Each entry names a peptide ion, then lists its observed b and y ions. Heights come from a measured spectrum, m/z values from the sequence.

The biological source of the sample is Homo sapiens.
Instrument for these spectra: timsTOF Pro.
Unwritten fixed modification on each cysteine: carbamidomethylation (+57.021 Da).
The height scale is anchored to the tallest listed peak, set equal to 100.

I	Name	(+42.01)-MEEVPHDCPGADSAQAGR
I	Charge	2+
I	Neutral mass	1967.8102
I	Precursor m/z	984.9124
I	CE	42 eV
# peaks
432.14: I = 86 = b3 | 589.31: I = 99 = y6 | 704.33: I = 85 = y7 | 880.35: I = 92 = b7 | 1040.38: I = 34 = b8
1089.47: I = 65 = y11 | 1137.43: I = 100 = b9 | 1204.50: I = 24 = y12

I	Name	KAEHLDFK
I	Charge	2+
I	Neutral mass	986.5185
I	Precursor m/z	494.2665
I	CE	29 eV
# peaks
294.18: I = 59 = y2 | 409.21: I = 100 = y3 | 466.24: I = 49 = b4 | 522.29: I = 67 = y4 | 659.35: I = 51 = y5
694.35: I = 39 = b6 | 788.39: I = 77 = y6 | 841.42: I = 62 = b7 | 859.43: I = 57 = y7

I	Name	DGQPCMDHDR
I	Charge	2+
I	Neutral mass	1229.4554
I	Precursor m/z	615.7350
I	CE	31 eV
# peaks
301.11: I = 85 = b3 | 427.20: I = 67 = y3 | 542.23: I = 84 = y4 | 673.27: I = 49 = y5 | 689.24: I = 35 = b6
833.30: I = 100 = y6 | 930.36: I = 36 = y7

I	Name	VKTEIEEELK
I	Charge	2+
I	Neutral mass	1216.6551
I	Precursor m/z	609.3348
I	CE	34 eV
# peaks
260.20: I = 75 = y2 | 329.22: I = 87 = b3 | 389.24: I = 56 = y3 | 458.26: I = 49 = b4 | 518.28: I = 100 = y4
571.34: I = 36 = b5 | 647.32: I = 46 = y5 | 760.41: I = 64 = y6 | 829.43: I = 46 = b7 | 889.45: I = 62 = y7
958.47: I = 57 = b8 | 990.50: I = 82 = y8 | 1071.56: I = 30 = b9 | 1118.59: I = 27 = y9

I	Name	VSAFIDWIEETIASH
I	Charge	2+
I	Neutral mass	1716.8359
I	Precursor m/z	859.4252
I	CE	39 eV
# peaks
258.14: I = 80 = b3 | 405.21: I = 79 = b4 | 427.23: I = 56 = y4 | 518.30: I = 38 = b5 | 528.28: I = 60 = y5
633.32: I = 72 = b6 | 657.32: I = 27 = y6 | 786.36: I = 88 = y7 | 819.40: I = 60 = b7 | 899.45: I = 34 = y8
932.49: I = 100 = b8 | 1085.53: I = 12 = y9 | 1200.55: I = 7 = y10 | 1313.64: I = 14 = y11 | 1460.71: I = 32 = y12

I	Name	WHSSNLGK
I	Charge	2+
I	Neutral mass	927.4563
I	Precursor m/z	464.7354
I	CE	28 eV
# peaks
324.15: I = 34 = b2 | 411.18: I = 100 = b3 | 431.26: I = 51 = y4 | 498.21: I = 70 = b4 | 605.33: I = 36 = y6
612.25: I = 58 = b5 | 742.38: I = 42 = y7

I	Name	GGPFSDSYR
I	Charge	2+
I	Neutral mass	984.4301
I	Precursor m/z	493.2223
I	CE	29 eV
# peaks
212.10: I = 2 = b3 | 338.18: I = 6 = y2 | 359.17: I = 6 = b4 | 425.21: I = 27 = y3 | 446.20: I = 1 = b5
540.24: I = 33 = y4 | 561.23: I = 2 = b6 | 627.27: I = 100 = y5 | 648.26: I = 1 = b7 | 774.34: I = 100 = y6
871.39: I = 10 = y7 | 928.42: I = 1 = y8

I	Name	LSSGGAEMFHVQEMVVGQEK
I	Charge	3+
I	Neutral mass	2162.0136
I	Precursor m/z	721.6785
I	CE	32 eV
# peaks
461.24: I = 48 = y4 | 642.32: I = 85 = y11 2+ | 659.37: I = 34 = y6 | 715.86: I = 33 = y12 2+ | 790.41: I = 13 = y7
845.90: I = 28 = y14 2+ | 909.93: I = 52 = y16 2+ | 938.44: I = 39 = y17 2+ | 944.44: I = 39 = b18 2+ | 981.96: I = 100 = y18 2+
1017.45: I = 33 = b10 | 1025.47: I = 77 = y19 2+ | 1047.51: I = 21 = y9 | 1146.58: I = 17 = y10

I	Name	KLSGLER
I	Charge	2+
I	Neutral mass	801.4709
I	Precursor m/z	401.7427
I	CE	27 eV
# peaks
242.19: I = 49 = b2 | 386.24: I = 10 = b4 | 417.25: I = 49 = y3 | 474.27: I = 24 = y4 | 499.32: I = 20 = b5
561.30: I = 100 = y5 | 628.37: I = 10 = b6 | 674.38: I = 80 = y6